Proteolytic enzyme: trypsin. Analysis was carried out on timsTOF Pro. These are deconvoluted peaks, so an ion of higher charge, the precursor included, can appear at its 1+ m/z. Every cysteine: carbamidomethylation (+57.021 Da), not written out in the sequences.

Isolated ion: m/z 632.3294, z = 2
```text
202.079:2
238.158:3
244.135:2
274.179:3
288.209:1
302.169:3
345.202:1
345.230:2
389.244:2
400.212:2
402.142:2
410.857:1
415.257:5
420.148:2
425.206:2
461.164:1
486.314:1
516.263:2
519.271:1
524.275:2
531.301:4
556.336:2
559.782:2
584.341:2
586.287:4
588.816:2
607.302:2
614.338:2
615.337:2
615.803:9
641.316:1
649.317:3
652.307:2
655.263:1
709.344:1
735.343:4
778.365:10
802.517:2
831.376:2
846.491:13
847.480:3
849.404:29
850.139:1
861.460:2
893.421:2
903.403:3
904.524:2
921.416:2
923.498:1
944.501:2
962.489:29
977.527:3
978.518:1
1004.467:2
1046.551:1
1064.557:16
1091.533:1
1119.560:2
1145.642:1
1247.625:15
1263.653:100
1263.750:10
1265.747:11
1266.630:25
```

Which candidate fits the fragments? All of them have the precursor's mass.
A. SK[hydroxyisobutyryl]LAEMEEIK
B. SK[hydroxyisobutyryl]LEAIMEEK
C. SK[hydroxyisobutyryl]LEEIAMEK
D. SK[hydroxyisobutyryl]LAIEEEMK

A - SK[hydroxyisobutyryl]LAEMEEIK.

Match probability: 0.90
Fragment matches:
  274.18 a2
  302.17 b2
  389.24 y3
  415.26 b3
  425.21 y7^2
  588.82 y9^2
  615.34 b5
  649.32 y5
  778.37 y6
  849.40 y7
  962.49 y8
  1004.47 b8
  1263.65 precursor